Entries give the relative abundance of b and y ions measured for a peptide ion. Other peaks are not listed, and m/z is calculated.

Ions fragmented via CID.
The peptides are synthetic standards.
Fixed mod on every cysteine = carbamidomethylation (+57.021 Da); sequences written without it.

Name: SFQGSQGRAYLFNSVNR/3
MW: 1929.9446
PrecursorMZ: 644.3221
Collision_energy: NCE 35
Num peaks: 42
194.619 1 y3^2
235.108 7 b2
238.135 1 y4^2
289.162 4 y2
295.156 1 y5^2
363.166 6 b3
368.690 6 y6^2
388.230 8 y3
420.188 2 b4
425.233 5 y7^2
460.223 3 b9^2
475.262 15 y4
506.764 5 y8^2
507.220 5 b5
541.754 14 b10^2
542.283 11 y9^2
589.305 56 y5
598.296 62 b11^2
620.333 6 y10^2
635.278 35 b6
648.844 1 y11^2
671.831 32 b12^2
712.873 8 y12^2
728.852 17 b13^2
736.374 45 y6
756.389 15 y13^2
772.368 15 b14^2
784.900 87 y14^2
821.902 7 b15^2
848.401 2 b8
848.929 100 y15^2
849.458 100 y7
878.924 3 b16^2
919.438 5 b9
922.464 2 y16^2
1012.521 3 y8
1082.501 7 b10
1083.558 4 y9
1195.585 5 b11
1239.659 1 y10
1342.654 1 b12
1424.739 1 y12

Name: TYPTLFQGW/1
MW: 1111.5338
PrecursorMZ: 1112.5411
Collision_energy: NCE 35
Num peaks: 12
362.171 1 b3
390.177 1 y3
463.219 1 b4
537.246 6 y4
576.303 4 b5
650.330 3 y5
723.371 11 b6
751.377 1 y6
848.430 100 y7
851.430 15 b7
908.451 11 b8
1011.493 1 y8

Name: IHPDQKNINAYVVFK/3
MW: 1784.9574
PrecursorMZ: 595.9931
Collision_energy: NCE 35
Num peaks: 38
197.128 1 y3^2
232.119 1 b4^2
251.150 24 b2
294.181 1 y2
296.148 1 b5^2
328.194 1 y5^2
348.203 1 b3
360.195 1 b6^2
393.250 1 y3
417.217 1 b7^2
420.734 1 y7^2
463.230 1 b4
473.759 1 b8^2
477.276 1 y8^2
492.318 1 y4
534.298 1 y9^2
566.299 1 b10^2
591.289 1 b5
598.345 1 y10^2
647.831 1 b11^2
655.381 1 y5
662.375 5 y11^2
697.365 1 b12^2
719.383 1 b6
719.888 1 y12^2
726.419 1 y6
746.899 1 b13^2
768.414 100 y13^2
820.433 1 b14^2
836.944 1 y14^2
840.461 3 y7
946.510 1 b8
953.545 1 y8
1060.553 1 b9
1067.588 2 y9
1195.683 1 y10
1323.742 1 y11
1438.769 1 y12

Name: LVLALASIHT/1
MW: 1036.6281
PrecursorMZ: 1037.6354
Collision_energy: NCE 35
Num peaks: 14
326.244 1 b3
370.208 1 y3
397.281 4 b4
457.241 8 y4
510.365 10 b5
528.278 7 y5
581.402 13 b6
641.362 6 y6
668.434 18 b7
712.399 5 y7
781.518 11 b8
825.483 8 y8
918.577 100 b9
924.551 1 y9

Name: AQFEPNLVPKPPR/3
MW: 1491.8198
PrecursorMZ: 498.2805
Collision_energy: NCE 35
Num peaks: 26
175.119 1 y1
185.116 1 y3^2
200.103 7 b2
249.163 1 y4^2
272.172 1 y2
297.690 1 y5^2
347.171 2 b3
347.224 2 y6^2
369.224 1 y3
403.766 1 y7^2
460.787 1 y8^2
476.214 2 b4
509.314 11 y9^2
562.809 1 b10^2
573.267 1 b5
573.835 7 y10^2
594.372 2 y5
611.335 1 b11^2
647.369 100 y11^2
687.310 1 b6
693.441 1 y6
711.399 1 y12^2
800.394 1 b7
806.525 1 y7
899.462 1 b8
1017.620 1 y9

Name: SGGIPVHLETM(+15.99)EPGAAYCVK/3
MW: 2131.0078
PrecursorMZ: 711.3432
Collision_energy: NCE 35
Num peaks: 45
202.082 1 b3
203.610 1 y3^2
246.181 1 y2
285.141 1 y4^2
315.166 9 b4
356.178 1 y6^2
381.219 1 b8^2
406.212 2 y3
412.219 1 b5
433.215 38 y8^2
496.264 1 b10^2
497.737 1 y9^2
511.287 1 b6
569.275 10 y4
571.254 4 y10^2
621.778 4 y11^2
634.303 36 b12^2
640.312 11 y5
648.346 1 b7
682.829 10 b13^2
686.300 1 y12^2
711.340 1 b14^2
711.349 1 y6
742.842 1 y13^2
746.859 12 b15^2
761.430 1 b8
768.371 10 y7
782.377 7 b16^2
860.905 1 y15^2
863.909 2 b17^2
865.424 35 y8
890.473 4 b9
909.432 100 y16^2
943.924 2 b18^2
991.521 2 b10
993.458 6 b19^2
994.466 9 y9
994.484 9 y18^2
1022.995 1 y19^2
1138.556 2 b11
1141.502 1 y10
1242.549 1 y11
1267.599 13 b12
1371.592 1 y12
1484.676 1 y13

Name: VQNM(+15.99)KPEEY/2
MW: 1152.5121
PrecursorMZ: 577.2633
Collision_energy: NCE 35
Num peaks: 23
182.081 8 y1
228.134 26 b2
309.157 1 b5^2
311.124 4 y2
333.161 1 y5^2
342.177 6 b3
357.684 1 b6^2
406.678 1 y6^2
422.205 6 b7^2
440.166 2 y3
463.700 9 y7^2
486.726 100 b8^2
489.213 15 b4
527.729 24 y8^2
537.219 28 y4
617.308 11 b5
665.314 13 y5
714.360 2 b6
812.349 10 y6
843.403 18 b7
926.392 80 y7
972.445 17 b8
1054.451 1 y8

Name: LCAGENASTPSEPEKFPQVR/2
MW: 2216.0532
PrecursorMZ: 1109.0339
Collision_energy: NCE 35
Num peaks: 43
345.159 1 b3
402.181 1 b4
402.246 1 y3
499.299 27 y4
531.223 1 b5
645.266 2 b6
646.367 20 y5
657.346 2 y11^2
707.870 1 y12^2
716.303 5 b7
751.386 1 y13^2
774.462 17 y6
786.354 2 b15^2
786.904 1 y14^2
803.335 2 b8
843.926 11 y15^2
903.505 2 y7
904.383 6 b9
908.415 2 b17^2
908.447 2 y16^2
936.958 8 y17^2
1000.557 64 y8
1001.436 37 b10
1021.978 1 b19^2
1052.492 5 y19^2
1088.468 3 b11
1129.600 5 y9
1216.632 4 y10
1217.510 7 b12
1313.685 100 y11
1314.563 72 b13
1414.733 18 y12
1443.606 2 b14
1501.765 19 y13
1571.701 2 b15
1572.802 8 y14
1686.845 4 y15
1718.769 9 b16
1815.822 1 b17
1815.887 1 y16
1872.909 1 y17
1943.880 1 b18
1943.946 1 y18

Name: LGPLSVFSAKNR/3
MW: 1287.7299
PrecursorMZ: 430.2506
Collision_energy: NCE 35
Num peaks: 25
171.113 17 b2
175.119 1 y1
209.132 1 y3^2
244.651 1 y4^2
268.166 3 b3
288.167 2 y5^2
289.162 1 y2
361.701 4 y6^2
381.250 4 b4
411.235 13 y7^2
417.257 1 y3
454.751 36 y8^2
468.282 2 b5
488.294 1 y4
500.795 1 b10^2
511.293 15 y9^2
567.350 1 b6
575.326 1 y5
588.330 100 y11^2
714.419 1 b7
722.394 1 y6
801.451 1 b8
821.463 1 y7
872.488 1 b9
908.495 1 y8

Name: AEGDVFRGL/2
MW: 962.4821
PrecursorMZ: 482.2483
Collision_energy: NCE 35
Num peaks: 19
189.123 3 y2
201.087 34 b2
258.108 5 b3
296.184 1 y5^2
345.224 13 y3
373.135 19 b4
382.208 3 y7^2
388.190 3 b7^2
416.701 4 b8^2
446.730 7 y8^2
472.204 24 b5
492.293 64 y4
591.361 27 y5
619.272 4 b6
706.388 8 y6
763.410 100 y7
775.373 9 b7
832.395 2 b8
892.452 1 y8

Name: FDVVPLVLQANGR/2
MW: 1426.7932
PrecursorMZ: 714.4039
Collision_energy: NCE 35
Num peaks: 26
232.140 1 y2
263.103 5 b2
346.183 2 y3
362.171 23 b3
379.219 1 y7^2
417.220 5 y4
461.239 19 b4
484.288 14 y9^2
533.822 5 y10^2
545.279 8 y5
558.292 1 b5
583.356 2 y11^2
658.363 14 y6
671.376 3 b6
757.432 5 y7
770.445 7 b7
870.516 2 y8
883.529 5 b8
967.568 100 y9
1011.587 4 b9
1066.637 4 y10
1082.625 2 b10
1165.705 1 y11
1196.667 1 b11
1253.689 1 b12
1280.732 1 y12

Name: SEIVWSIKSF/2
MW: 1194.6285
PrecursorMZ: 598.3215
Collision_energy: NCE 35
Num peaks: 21
166.086 1 y1
217.082 24 b2
253.118 84 y2
330.166 45 b3
381.213 50 y3
384.208 2 y6^2
429.234 53 b4
433.742 1 y7^2
472.266 2 b8^2
490.284 11 y8^2
494.297 22 y4
515.782 29 b9^2
581.329 59 y5
615.314 27 b5
702.346 20 b6
767.409 100 y6
815.430 64 b7
866.477 39 y7
943.525 63 b8
979.561 22 y8
1030.557 39 b9

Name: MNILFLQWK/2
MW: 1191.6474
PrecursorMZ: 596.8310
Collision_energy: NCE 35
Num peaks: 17
246.091 38 b2
333.192 21 y2
359.175 52 b3
361.205 3 y5^2
461.251 32 y3
472.259 32 b4
474.289 10 y7^2
531.311 14 y8^2
574.335 88 y4
619.327 20 b5
721.403 95 y5
732.411 20 b6
834.487 100 y6
860.470 20 b7
947.571 42 y7
1046.549 11 b8
1061.614 12 y8